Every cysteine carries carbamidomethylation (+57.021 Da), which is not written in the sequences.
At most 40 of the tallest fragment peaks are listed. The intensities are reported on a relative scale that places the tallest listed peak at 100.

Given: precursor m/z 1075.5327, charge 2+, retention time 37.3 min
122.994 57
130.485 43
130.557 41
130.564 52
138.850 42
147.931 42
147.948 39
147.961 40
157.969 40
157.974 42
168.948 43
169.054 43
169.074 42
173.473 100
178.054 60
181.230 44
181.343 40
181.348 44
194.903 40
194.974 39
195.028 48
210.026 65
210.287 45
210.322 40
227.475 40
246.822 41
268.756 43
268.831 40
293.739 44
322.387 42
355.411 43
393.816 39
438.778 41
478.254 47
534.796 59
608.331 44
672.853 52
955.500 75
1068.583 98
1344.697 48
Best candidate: unknown

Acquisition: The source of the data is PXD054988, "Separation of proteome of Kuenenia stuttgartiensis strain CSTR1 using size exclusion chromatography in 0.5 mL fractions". This sample is of Candidatus Kuenenia stuttgartensis origin. Conditions of this sample: run type: fraction series; strain: CSTR1; material: cell extract; extract: size exclusion fraction F3 (0.5 mL); fraction: F3. The protein sample was treated with trypsin for digestion. Spectra were acquired by HCD fragmentation; the instrument was Orbitrap Fusion.